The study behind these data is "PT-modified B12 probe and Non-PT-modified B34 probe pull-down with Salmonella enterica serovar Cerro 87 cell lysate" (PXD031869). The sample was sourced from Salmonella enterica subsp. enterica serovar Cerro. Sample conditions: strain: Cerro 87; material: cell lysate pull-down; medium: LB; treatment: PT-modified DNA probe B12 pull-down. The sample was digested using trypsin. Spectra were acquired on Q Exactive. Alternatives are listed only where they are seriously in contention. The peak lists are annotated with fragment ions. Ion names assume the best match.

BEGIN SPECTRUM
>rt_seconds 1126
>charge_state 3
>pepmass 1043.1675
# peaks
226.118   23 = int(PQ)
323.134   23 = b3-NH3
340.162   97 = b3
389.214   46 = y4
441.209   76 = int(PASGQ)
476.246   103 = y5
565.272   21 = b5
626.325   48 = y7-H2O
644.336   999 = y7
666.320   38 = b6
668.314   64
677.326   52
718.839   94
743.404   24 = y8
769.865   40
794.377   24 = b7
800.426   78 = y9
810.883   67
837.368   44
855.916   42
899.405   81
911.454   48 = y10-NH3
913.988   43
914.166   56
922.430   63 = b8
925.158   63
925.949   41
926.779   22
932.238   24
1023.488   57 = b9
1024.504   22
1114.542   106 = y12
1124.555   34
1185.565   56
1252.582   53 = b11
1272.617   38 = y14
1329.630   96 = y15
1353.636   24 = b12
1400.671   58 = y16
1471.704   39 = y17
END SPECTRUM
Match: NPQPQTQQTTQTTTTAAGSAADQGVPASGQGK [confident]
Elemental formula: C126H207N41O52; Monoisotopic mass: 3126.4814 Da; Matched intensity: 72%; Measured neutral mass: 3126.481 Da; Order not fixed by the main ion series: N1-Q3, P4-Q5, T10-Q11, S19-A20, A21-Q23, P26-A27, G29-K32